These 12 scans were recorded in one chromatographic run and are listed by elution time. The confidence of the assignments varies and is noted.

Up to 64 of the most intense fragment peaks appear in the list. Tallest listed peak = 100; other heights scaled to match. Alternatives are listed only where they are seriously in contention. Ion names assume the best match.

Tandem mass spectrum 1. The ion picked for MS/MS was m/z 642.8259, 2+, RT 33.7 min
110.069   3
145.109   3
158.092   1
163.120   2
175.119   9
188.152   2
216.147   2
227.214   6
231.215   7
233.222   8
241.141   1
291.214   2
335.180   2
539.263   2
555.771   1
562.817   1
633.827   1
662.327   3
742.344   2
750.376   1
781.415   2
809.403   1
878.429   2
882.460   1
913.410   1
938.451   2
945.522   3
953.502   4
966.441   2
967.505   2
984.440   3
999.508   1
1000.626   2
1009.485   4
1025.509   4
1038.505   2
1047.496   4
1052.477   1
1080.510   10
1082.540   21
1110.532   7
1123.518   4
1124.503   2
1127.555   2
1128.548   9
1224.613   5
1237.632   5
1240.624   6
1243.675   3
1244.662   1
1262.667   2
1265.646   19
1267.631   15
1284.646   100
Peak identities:
| m/z | ion |
|---|---|
| 175.12 | y1 +R |
| 938.45 | y8 |
| 216.15 | b1 +(itraq4)-A |
| 1110.53 | b9 |
| 158.09 | y1-NH3 |
| 1052.48 | y9-NH3 |
| 188.15 | a1 |
| 1082.54 | a9 |
| 633.83 | p-H2O(2+) |
| 1284.65 | p |
| 145.11 | cleaved tag |
Proposed sequence: (itraq4)-AMQAQITAER + a sodium ion in place of a proton (+21.982 Da) (site open), probability 35%

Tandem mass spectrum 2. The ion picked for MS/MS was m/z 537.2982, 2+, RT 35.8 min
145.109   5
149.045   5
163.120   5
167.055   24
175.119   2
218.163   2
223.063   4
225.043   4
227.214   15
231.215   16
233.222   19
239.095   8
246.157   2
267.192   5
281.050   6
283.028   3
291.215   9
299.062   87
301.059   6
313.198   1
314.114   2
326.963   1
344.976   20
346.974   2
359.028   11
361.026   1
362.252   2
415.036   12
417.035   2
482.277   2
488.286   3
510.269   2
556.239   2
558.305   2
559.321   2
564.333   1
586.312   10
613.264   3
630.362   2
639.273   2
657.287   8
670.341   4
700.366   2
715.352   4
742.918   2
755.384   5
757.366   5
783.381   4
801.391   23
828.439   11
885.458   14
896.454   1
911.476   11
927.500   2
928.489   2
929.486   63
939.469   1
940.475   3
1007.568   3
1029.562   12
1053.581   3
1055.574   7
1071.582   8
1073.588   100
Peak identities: none made
Proposed sequence: unidentified

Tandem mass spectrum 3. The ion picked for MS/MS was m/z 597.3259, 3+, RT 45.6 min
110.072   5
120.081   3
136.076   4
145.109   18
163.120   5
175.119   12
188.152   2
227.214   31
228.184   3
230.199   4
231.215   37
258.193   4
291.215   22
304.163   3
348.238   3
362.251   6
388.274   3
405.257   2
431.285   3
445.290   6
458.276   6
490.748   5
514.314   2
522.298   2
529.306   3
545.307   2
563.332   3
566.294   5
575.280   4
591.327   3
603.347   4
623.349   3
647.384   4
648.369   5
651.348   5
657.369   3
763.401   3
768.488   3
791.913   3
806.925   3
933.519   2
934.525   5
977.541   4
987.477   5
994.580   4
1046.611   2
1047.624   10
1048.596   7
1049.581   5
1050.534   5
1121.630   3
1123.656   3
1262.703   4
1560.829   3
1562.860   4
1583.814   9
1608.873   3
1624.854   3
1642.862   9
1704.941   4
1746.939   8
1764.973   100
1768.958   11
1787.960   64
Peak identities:
| m/z | ion |
|---|---|
| 175.12 | y1 +R |
| 304.16 | y2 +E |
| 933.52 | y6 |
| 545.31 | y8(2+) +VG |
| 591.33 | p-NH3(3+) |
| 145.11 | cleaved tag |
| 934.53 | y6 isotope |
Proposed sequence: (itraq4)-GLNAEAVGLEK(itraq4)DER at M+1, probability 20%; or (itraq4)-GLN(deam)AEAVGLEK(itraq4)DER, probability 5%
Either deamidation, or the instrument picked a heavier isotope.

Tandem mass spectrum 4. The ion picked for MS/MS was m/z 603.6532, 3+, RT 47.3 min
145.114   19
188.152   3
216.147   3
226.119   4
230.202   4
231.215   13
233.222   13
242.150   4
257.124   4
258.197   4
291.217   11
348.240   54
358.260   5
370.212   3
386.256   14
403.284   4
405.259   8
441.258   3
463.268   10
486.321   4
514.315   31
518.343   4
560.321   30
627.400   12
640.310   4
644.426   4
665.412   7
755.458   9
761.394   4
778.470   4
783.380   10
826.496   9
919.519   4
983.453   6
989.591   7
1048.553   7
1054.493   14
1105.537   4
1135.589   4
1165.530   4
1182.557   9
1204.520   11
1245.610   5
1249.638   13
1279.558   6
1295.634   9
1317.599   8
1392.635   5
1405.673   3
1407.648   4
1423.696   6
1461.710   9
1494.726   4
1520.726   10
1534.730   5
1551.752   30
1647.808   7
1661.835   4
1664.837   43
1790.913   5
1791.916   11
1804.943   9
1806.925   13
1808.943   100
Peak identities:
| m/z | ion |
|---|---|
| 291.22 | y1 +K(itraq4) |
| 348.24 | y2 +G |
| 463.27 | y3 +D |
| 560.32 | y4 +P |
| 761.39 | y6 +SN |
| 983.45 | y8 +AE(na) |
| 1054.49 | y9 +A |
| 1182.56 | y10 +Q |
| 1295.63 | y11 +L |
| 1423.70 | y12 +Q |
| 1494.73 | y13 +A |
| 1551.75 | y14 +G |
| 258.20 | b1 +(itraq4)-L |
| 386.26 | b3 +GA |
| 514.32 | b4 +Q |
| 627.40 | b5 +L |
| 755.46 | b6 +Q |
| 826.50 | b7 +A |
| 1048.55 | b9 +AE(na) |
| 1135.59 | b10 +S |
| 1249.64 | b11 +N |
| 1461.71 | b13 +PD |
| 1165.53 | y10-NH3 |
| 1405.67 | y12-H2O |
| 1534.73 | y14-NH3 |
| 230.20 | a1 |
| 358.26 | a3 |
| 486.32 | a4 |
| 1808.94 | p |
| 242.15 | internal QL |
| 257.12 | internal GAQ |
| 370.21 | internal QLQ |
Proposed sequence: (itraq4)-LGAQLQAAESNPDGK(itraq4), carrying a sodium ion in place of a proton (+21.982 Da) at an undetermined site, probability 90%

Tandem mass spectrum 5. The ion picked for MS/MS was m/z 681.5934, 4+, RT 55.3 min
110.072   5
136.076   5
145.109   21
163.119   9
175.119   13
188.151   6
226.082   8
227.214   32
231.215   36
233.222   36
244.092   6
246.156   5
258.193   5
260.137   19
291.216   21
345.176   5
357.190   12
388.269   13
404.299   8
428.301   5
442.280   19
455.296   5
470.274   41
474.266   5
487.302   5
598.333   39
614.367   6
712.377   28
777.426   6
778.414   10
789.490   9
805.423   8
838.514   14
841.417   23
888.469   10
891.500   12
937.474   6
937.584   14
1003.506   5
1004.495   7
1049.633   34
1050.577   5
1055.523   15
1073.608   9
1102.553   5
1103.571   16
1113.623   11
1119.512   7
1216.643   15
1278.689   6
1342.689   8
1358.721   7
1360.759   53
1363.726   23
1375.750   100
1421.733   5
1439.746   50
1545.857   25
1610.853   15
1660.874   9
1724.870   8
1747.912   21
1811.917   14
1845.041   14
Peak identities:
| m/z | ion |
|---|---|
| 175.12 | y1 +R |
| 246.16 | y2 +A |
| 1113.62 | y8 |
| 1342.69 | y10 +ND |
| 1439.75 | y11 +P |
| 805.42 | y13(2+) +GL |
| 1724.87 | y14 +N(deam) |
| 1811.92 | y15 +S |
| 260.14 | b1 +(itraq4)-D |
| 357.19 | b2 +P |
| 470.27 | b3 +I |
| 598.33 | b4 +Q |
| 712.38 | b5 +N |
| 841.42 | b6 +E |
| 614.37 | y6-CH4SO |
| 777.43 | y7-CH4SO |
| 1278.69 | y10-CH4SO |
| 1375.75 | y11-CH4SO |
| 1421.73 | y11-H2O |
| 1545.86 | y13-CH4SO |
| 1660.87 | y14-CH4SO |
| 1747.91 | y15-CH4SO |
| 442.28 | a3 |
| 136.08 | imm Y |
| 145.11 | cleaved tag |
Proposed sequence: (itraq4)-DPIQNEASN(deam)GLPNDK(itraq4)YTIAM(ox)AR, probability 90%
Order taken from the database: G10-L11, N13-D14, K15-M20

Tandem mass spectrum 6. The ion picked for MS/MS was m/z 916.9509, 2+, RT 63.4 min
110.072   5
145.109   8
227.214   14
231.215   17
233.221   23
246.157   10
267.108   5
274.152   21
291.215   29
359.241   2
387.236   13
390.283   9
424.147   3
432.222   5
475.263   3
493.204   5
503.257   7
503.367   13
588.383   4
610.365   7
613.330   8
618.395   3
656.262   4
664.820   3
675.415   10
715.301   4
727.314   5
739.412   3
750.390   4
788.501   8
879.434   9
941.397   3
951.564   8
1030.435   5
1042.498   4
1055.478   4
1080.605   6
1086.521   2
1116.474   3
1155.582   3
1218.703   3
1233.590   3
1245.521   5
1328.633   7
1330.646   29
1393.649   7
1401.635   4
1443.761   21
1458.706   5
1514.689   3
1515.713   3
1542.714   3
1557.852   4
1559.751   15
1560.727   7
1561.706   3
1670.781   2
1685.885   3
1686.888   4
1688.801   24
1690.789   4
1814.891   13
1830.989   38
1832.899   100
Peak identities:
| m/z | ion |
|---|---|
| 291.22 | y1 +K(itraq4) |
| 588.38 | y4 +PSL |
| 739.41 | y5 +E(na) |
| 1086.52 | y8 +SME |
| 1233.59 | y9 +F |
| 1330.65 | y10 +P |
| 1458.71 | y12 +GA |
| 1559.75 | y13 +T |
| 274.15 | b1 +(itraq4)-E |
| 432.22 | b3 +TG |
| 503.26 | b4 +A |
| 1245.52 | b10 |
| 246.16 | a1 |
| 475.26 | a4 |
| 1832.90 | p |
| 145.11 | cleaved tag |
Proposed sequence: (itraq4)-ETGAPFSMEEPSLK(itraq4) with a sodium ion in place of a proton (+21.982 Da) (unlocalised), probability 90%

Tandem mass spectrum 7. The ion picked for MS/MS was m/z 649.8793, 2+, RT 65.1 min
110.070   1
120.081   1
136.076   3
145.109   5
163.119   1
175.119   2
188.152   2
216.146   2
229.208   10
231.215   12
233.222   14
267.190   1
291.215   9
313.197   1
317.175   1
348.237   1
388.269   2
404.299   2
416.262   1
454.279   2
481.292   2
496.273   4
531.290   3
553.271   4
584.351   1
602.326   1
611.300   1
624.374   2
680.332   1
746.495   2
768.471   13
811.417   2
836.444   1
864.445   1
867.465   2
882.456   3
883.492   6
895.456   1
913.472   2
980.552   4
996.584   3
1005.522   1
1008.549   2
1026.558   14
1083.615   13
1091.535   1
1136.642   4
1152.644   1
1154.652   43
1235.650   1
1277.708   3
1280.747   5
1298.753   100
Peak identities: none made
Proposed sequence: not identified

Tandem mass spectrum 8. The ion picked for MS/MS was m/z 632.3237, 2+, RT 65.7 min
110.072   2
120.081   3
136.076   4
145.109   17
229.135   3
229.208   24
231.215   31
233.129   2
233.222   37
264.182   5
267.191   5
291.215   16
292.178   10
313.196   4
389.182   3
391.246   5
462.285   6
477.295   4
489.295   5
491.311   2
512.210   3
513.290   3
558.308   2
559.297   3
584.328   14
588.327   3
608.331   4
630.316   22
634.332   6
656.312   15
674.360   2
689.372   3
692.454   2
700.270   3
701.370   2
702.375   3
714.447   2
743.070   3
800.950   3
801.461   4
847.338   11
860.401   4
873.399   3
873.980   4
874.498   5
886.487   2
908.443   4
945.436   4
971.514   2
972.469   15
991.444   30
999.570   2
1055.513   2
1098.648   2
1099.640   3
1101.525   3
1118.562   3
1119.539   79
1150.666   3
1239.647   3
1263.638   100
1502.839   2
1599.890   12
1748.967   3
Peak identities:
| m/z | ion |
|---|---|
| 291.22 | y1 +K(itraq4) |
| 608.33 | y3 +WM |
| 873.40 | y5 +QD(na) |
| 972.47 | y6 +V |
| 292.18 | b1 +(itraq4)-F |
| 391.25 | b2 +V |
| 656.31 | b4 +QD(na) |
| 264.18 | a1 |
| 491.31 | a3 |
| 1263.64 | p |
| 120.08 | imm F |
| 145.11 | cleaved tag |
Proposed sequence: (itraq4)-FVQDWMK(itraq4), carrying a sodium ion in place of a proton (+21.982 Da) at an undetermined site, probability 35%

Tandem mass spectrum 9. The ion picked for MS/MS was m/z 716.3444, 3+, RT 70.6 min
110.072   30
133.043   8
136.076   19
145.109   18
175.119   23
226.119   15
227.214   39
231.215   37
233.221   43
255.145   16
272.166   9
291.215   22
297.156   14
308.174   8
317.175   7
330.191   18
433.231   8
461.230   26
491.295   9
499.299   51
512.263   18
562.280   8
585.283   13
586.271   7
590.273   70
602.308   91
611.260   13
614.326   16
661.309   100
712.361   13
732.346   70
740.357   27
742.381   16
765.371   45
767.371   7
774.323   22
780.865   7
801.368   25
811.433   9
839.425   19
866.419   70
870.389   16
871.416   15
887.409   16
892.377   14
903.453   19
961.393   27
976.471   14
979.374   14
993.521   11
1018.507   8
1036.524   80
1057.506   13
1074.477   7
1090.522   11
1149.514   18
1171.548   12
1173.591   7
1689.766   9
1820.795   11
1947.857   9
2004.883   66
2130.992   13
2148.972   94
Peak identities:
| m/z | ion |
|---|---|
| 175.12 | y1 +R |
| 330.19 | b2 +(itraq4)-GQ |
| 461.23 | b3 +M |
| 590.27 | b4 +E |
| 661.31 | b5 +A |
| 732.35 | b6 +A |
| 892.38 | b7 +C(cam) |
| 1149.51 | b10 +SLG |
| 961.39 | b8-H2O |
| 1074.48 | b9-H2O |
| 433.23 | a3 |
| 562.28 | a4 |
| 297.16 | internal PQA |
| 133.04 | imm C(cam) |
| 136.08 | imm Y |
| 145.11 | cleaved tag |
Proposed sequence: (itraq4)-GQMEAAC(cam)SLGLTYPQAM(ox)R at M+3, probability 90%
Order taken from the database: G1-Q2, S8-G10, L11-M17

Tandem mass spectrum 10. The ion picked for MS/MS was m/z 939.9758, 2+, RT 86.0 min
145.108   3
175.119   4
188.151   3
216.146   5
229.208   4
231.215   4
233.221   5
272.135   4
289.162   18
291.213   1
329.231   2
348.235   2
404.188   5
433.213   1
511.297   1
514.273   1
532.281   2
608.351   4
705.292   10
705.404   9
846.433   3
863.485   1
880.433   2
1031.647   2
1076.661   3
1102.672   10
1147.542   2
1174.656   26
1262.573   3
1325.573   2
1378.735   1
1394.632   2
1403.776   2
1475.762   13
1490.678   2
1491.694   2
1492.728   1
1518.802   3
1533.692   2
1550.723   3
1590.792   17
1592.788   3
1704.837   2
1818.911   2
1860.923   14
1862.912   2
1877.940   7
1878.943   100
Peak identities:
| m/z | ion |
|---|---|
| 175.12 | y1 +R |
| 289.16 | y2 +N |
| 404.19 | y3 +D |
| 705.29 | y5 +WD |
| 1550.72 | y14 |
| 216.15 | b1 +(itraq4)-A |
| 329.23 | b2 +L |
| 1174.66 | b11 |
| 1475.76 | b13 +WD |
| 1590.79 | b14 +D |
| 1704.84 | b15 +N |
| 272.14 | y2-NH3 |
| 1533.69 | y14-NH3 |
| 188.15 | a1 |
| 1878.94 | p |
| 145.11 | cleaved tag |
Proposed sequence: (itraq4)-ALPAGALVSLDWDDNR with a sodium ion in place of a proton (+21.982 Da); the site is not settled, probability 40%

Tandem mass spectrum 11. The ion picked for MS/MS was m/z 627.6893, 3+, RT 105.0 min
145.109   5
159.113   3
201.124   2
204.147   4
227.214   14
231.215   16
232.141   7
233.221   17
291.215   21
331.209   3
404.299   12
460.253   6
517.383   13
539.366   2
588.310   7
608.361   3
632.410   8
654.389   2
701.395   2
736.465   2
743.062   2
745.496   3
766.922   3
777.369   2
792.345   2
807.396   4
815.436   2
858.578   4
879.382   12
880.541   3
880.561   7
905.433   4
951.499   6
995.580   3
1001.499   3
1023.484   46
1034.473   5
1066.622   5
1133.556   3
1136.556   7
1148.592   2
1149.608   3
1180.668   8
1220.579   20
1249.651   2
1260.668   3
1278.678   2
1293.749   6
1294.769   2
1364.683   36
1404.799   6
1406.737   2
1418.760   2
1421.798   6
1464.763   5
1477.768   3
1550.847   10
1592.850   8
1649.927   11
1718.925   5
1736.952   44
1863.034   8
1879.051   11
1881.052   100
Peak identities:
| m/z | ion |
|---|---|
| 291.22 | y1 +K(itraq4) |
| 404.30 | y2 +L |
| 517.38 | y3 +L |
| 632.41 | y4 +D |
| 745.50 | y5 +L |
| 858.58 | y6 +L |
| 995.58 | y7 +D(na) |
| 1066.62 | y8 +A |
| 1180.67 | y9 +N |
| 1293.75 | y10 +L |
| 1421.80 | y11 +Q |
| 1550.85 | y12 +E |
| 1649.93 | y13 +V |
| 232.14 | b1 +(itraq4)-S |
| 331.21 | b2 +V |
| 460.25 | b3 +E |
| 588.31 | b4 +Q |
| 701.40 | b5 +L |
| 815.44 | b6 +N |
| 1023.48 | b8 +AD(na) |
| 1136.56 | b9 +L |
| 1249.65 | b10 +L |
| 1364.68 | b11 +D |
| 1477.77 | b12 +L |
| 766.92 | y12-H2O(2+) |
| 204.15 | a1 |
| 1881.05 | p |
| 145.11 | cleaved tag |
Proposed sequence: (itraq4)-SVEQLNADLLDLLK(itraq4) + a sodium ion in place of a proton (+21.982 Da) (site open), probability 90%

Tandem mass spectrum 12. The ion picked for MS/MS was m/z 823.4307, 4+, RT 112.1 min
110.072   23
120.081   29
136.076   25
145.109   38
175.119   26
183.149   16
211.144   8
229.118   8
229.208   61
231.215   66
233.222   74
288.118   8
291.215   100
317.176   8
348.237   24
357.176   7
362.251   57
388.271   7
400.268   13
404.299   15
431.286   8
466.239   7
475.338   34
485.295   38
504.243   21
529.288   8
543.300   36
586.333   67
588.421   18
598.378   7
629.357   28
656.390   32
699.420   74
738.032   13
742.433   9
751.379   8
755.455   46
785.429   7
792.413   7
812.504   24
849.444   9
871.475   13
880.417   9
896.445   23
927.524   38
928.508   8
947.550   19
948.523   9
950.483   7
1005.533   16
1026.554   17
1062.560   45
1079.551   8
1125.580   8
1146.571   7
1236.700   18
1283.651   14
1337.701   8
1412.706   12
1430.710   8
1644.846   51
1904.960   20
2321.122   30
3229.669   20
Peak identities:
| m/z | ion |
|---|---|
| 291.22 | y1 +K(itraq4) |
| 362.25 | y2 +A |
| 475.34 | y3 +L |
| 588.42 | y4 +L |
| 947.55 | y7 +TEE |
| 400.27 | b3 +(itraq4)-ALA |
| 586.33 | b5 +AD |
| 699.42 | b6 +L |
| 812.50 | b7 +I |
| 927.52 | b8 +D |
| 1430.71 | b13 |
| 1125.58 | b10-H2O |
| 1283.65 | b12-H2O |
| 1412.71 | b13-H2O |
| 288.12 | internal ETG |
| 145.11 | cleaved tag |
Proposed sequence: (itraq4)-ALAADLIDSETGEVLASAN(deam)DEITEELLAK(itraq4), probability 65%; or (itraq4)-ALAADLIDSETGEVLASANDEITEELLAK(itraq4) at M+1, probability 20%
Either deamidation, or the instrument picked a heavier isotope.

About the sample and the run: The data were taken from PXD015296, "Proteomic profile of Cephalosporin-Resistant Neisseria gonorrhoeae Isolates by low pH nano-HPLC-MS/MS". The sample material stems from Neisseria gonorrhoeae. Conditions of this sample: material: cells; medium: GC agar; time: 20 h growth; extract: whole-cell lysate, tryptic peptides; itraq channels: reference strain ATCC 49226 (114) and three cephalosporin-resistant clinical isolates (115, 116, 117). Peptides were generated by digestion with trypsin. Source instrument: Q Exactive.